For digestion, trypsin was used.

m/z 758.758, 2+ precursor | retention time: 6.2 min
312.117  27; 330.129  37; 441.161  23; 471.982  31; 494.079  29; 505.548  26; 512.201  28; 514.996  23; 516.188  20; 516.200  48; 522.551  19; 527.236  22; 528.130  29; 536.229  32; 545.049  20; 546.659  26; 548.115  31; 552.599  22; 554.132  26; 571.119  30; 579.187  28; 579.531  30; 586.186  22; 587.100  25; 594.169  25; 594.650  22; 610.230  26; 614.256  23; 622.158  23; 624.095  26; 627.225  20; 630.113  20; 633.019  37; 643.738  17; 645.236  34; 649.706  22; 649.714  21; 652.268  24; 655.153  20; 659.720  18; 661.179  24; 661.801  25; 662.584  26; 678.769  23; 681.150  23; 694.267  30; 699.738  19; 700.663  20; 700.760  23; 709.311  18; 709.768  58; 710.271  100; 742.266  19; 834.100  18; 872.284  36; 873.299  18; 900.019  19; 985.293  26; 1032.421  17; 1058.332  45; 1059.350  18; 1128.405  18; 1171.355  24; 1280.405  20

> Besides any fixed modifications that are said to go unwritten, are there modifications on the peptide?
Yes, it carries phosphorylation on S11.

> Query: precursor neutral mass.
A neutral mass of 1515.501 Da follows from (m/z − 1.00728) × 2.

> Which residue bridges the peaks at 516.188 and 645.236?
For a gap of 129.048, the match is glutamate (E), with residue mass 129.043.

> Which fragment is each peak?
312.117 [b3-H2O], 330.129 [b3], 441.161 [b4-H2O], 516.188 [b5], 516.200 [b9^2], 627.225 [b6-H2O], 643.738 [b12-H3PO4^2], 645.236 [b6], 649.714 [y11-H2O^2], 709.768 [precursor-H3PO4^2], 742.266 [b7-H2O], 872.284 [y7], 1058.332 [y9], 1128.405 [b10-H2O]

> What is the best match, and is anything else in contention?
EAEEGEDDRDS[Phospho]AN [very strong]